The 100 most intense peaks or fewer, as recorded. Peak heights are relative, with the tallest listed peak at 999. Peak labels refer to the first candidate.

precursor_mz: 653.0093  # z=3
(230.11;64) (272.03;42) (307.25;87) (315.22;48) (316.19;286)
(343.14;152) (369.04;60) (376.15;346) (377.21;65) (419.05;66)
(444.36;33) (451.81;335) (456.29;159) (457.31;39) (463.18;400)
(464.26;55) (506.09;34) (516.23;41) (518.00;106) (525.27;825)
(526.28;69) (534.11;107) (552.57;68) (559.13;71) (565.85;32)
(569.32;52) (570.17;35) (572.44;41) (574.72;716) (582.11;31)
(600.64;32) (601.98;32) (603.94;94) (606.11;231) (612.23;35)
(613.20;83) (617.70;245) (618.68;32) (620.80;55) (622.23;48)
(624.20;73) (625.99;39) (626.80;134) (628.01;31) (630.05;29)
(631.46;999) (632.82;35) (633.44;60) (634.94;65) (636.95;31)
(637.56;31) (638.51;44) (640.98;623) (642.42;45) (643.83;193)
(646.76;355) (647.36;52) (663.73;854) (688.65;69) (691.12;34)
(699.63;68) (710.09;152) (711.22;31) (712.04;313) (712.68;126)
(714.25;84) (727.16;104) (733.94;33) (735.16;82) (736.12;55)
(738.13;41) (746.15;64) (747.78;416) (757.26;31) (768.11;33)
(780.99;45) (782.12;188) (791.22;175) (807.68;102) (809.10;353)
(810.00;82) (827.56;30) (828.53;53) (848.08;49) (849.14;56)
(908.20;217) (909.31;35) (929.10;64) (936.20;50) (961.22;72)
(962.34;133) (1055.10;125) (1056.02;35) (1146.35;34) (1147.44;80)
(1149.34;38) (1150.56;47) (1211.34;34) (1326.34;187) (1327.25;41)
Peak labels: y4 631.46, b9(2+) 663.73, y7(2+) 525.27, y8(2+) 574.72, b11(2+) 747.78, y2 463.18, p-H2O(3+) 646.76, b5 809.10, y1 376.15, y6(2+) 451.81, b10(2+) 712.04, y4(2+) 316.19, b8(2+) 606.11, b6 908.20, b12-H2O(2+) 782.12, b9 1326.34, b12(2+) or b5-H2O 791.22, b4 710.09, b1 343.14, b7 1055.10, y3 534.11, y12(2+) 807.68, y4-H2O 613.20, b5 13C 810.00, y9(2+) 624.20, b3 559.13, y1 13C 377.21, y5 746.15, y2 13C 464.26, b9 13C 1327.25, b7 13C 1056.02, b6 13C 909.31, b8 1211.34, y11(2+) 757.26, b4 13C 711.22
Top candidate: [TMT6plex]-LTDC[Trioxidation]VVM[Oxidation]RDPASK[TMT6plex], 90%
Modifications: a TMT 6/10/11-plex tag on the N-terminus, trioxidation on C4, oxidation on M7 and a TMT 6/10/11-plex tag on K13
Precursor error: -0.1 ppm
Explained intensity: 65%
Cleavages seen: 12 of 12
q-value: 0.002
Source protein: Heterogeneous nuclear ribonucleoproteins A2/B1 (Hnrnpa2b1, O88569)
Protein's organism: Mus musculus

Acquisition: Source organism: Mus musculus. The protease here was trypsin. The spectra were recorded with CID fragmentation. Low-resolution MS/MS; allow 0.5 m/z on fragment masses.